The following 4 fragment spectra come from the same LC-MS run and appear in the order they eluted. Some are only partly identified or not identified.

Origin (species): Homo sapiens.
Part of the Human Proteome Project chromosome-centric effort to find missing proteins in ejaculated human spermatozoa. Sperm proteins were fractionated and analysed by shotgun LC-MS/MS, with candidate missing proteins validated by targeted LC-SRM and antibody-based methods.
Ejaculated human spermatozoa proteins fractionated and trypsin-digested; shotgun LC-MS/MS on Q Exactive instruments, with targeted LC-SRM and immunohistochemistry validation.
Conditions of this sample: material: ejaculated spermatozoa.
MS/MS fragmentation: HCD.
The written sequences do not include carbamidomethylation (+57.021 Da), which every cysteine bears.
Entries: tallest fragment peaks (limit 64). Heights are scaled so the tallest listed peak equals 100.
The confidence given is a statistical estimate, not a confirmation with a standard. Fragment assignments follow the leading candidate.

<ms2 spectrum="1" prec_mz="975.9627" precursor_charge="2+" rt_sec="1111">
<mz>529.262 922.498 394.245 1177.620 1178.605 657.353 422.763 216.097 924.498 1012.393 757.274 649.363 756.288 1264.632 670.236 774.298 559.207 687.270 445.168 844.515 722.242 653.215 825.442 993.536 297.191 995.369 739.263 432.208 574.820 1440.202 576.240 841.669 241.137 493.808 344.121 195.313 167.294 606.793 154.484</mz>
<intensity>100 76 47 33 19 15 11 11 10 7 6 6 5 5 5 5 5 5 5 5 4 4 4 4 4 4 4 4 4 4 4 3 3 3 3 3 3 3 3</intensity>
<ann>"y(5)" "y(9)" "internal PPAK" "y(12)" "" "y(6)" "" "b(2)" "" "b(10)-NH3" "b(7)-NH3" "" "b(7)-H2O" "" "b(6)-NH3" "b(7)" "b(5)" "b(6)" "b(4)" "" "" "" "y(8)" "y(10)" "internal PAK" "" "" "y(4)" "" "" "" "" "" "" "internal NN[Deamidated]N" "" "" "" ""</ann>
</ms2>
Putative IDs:
1) NTNN[Deamidated]NQSPSAPPAKPPSTQ (low)
2) NTN[Deamidated]NNQSPSAPPAKPPSTQ (low)
The site of the modification is ambiguous.
Protein: A-kinase anchor protein 4 (AKAP4, Q5JQC9)
Neutral mass: 1949.911 Da

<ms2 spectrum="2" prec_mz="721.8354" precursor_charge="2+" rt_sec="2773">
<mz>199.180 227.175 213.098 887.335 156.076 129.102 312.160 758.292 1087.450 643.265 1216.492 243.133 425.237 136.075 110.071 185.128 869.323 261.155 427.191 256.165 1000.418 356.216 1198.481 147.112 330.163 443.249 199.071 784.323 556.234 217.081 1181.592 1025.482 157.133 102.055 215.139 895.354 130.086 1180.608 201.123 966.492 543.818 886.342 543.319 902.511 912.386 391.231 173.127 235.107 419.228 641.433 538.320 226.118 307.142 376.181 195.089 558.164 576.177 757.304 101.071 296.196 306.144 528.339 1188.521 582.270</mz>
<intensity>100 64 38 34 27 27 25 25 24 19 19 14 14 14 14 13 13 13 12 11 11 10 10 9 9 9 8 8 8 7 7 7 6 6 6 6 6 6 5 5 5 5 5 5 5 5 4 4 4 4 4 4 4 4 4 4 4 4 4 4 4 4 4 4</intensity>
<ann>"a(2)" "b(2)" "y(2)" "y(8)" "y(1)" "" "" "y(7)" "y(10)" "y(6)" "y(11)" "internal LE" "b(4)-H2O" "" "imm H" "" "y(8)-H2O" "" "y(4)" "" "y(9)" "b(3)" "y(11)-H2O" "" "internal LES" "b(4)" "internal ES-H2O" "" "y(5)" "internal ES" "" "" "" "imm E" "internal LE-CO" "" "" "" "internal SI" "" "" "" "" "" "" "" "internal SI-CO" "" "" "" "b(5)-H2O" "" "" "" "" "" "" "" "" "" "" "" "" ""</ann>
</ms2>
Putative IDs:
1) LLESIEN[Deamidated]SEDVGH (very high)
Protein: Ropporin-1-like protein (ROPN1L, Q96C74)
Neutral mass: 1441.656 Da
Order not shown by the fragments: D10-V11

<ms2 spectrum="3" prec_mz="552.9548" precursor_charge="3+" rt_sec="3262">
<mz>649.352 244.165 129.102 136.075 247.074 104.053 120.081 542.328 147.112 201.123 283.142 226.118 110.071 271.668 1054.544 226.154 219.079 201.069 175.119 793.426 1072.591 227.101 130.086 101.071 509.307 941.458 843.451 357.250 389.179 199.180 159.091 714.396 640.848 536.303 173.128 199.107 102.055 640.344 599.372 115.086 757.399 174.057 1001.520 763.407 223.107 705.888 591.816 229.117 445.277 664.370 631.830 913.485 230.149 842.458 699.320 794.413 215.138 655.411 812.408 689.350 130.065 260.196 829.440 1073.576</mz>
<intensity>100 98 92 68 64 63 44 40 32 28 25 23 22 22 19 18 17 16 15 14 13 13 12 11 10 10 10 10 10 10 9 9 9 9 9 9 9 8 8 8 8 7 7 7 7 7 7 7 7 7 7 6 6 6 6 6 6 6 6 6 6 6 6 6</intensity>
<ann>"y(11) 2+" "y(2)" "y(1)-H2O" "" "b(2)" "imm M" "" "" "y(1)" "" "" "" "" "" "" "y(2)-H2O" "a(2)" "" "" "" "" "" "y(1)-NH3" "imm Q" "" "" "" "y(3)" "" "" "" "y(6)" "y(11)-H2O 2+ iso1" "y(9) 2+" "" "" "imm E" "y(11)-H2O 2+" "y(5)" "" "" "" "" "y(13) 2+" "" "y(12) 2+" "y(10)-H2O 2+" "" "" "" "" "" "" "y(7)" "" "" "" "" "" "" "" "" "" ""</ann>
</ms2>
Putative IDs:
1) MDIPQ[Deamidated]TKQDLELPK (low)
2) MDIPQTKQ[Deamidated]DLELPK (low)
The site of the modification is ambiguous.
Protein: Glycodelin (PAEP, P09466)
Neutral mass: 1655.843 Da

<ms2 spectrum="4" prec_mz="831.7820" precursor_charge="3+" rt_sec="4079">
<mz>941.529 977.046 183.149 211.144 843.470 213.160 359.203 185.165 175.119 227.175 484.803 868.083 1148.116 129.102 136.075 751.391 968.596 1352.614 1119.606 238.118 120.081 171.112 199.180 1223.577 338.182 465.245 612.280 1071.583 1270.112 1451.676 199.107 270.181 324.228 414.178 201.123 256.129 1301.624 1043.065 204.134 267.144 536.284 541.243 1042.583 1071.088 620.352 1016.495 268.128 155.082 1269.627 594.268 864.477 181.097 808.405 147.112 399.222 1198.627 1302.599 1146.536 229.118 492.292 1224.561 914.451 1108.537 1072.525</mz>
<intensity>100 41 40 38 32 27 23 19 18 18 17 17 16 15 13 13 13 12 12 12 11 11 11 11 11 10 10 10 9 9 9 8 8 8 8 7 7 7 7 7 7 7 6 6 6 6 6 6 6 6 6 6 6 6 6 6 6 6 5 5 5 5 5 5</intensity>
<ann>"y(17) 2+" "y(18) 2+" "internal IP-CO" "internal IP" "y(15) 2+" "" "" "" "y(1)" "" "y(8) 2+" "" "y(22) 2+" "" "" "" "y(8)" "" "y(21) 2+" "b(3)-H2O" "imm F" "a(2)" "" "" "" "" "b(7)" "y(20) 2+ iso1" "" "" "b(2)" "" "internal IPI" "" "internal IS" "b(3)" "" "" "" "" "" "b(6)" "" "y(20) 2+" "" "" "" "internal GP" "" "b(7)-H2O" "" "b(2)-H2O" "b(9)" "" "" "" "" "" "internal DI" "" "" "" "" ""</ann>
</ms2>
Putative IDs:
1) PTGPGMAPVPTGVFTDIPISNIRR (high)
Protein: Dihydrolipoyllysine-residue acetyltransferase component of pyruvate dehydrogenase complex, mitochondrial (DLAT, P10515)
Neutral mass: 2492.324 Da
Order not shown by the fragments: P1-T2, G5-M6, P8-V9, P10-D16, I17-R23